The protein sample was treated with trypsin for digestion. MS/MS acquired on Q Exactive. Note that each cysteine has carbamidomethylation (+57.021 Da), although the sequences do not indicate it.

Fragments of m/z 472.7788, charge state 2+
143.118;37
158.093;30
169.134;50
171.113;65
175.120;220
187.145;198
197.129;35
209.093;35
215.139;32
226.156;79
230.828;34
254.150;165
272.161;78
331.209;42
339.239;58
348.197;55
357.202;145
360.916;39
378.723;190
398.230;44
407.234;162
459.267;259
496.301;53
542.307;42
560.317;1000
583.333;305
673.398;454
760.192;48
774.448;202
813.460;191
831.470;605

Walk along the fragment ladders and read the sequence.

With a charge of 2+, the precursor at m/z 472.7788 amounts to 943.543 Da as a neutral molecule.

For the y series, read from the C-terminus and start from water plus a proton (19.018):
y1 175.120: +156.102 = R
y ion 331.209: +156.089 = a gap that fits R, or G + V (order open)
y ion 459.267: +128.058 = Q
y ion 560.317: +101.050 = T
y ion 673.398: +113.081 = L/I
y ion 774.448: +101.050 = T
y ion 831.470: +57.022 = G
What remains between the final y ion and the whole peptide (MH+)? 113.08 = L/I

b ions in order from the N-terminus, measured from a proton (1.007):
b2 171.113: +170.106 = a gap that fits A + V, or G + L/I (order open)
b3 272.161: +101.048 = T

From these steps alone: LGTLTQ<gap 156.089>R. Read L as L or I.

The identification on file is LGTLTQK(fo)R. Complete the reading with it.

K(fo) weighs 156.090, for the gap of 156.089.
Calculated mass 943.545 Da; observed 943.543 Da.

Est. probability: 90%
Assigned peaks:
  143.118 a2
  158.093 y1-NH3
  171.113 b2
  175.120 y1
  187.145 int. TL-CO
  197.129 int. TL-H2O
  215.139 int. TL
  254.150 b3-H2O
  272.161 b3
  331.209 y2
  378.723 y6-H2O++
  407.234 y7-H2O++
  459.267 y3
  542.307 y4-H2O
  560.317 y4
  673.398 y5
  774.448 y6
  813.460 y7-H2O
  831.470 y7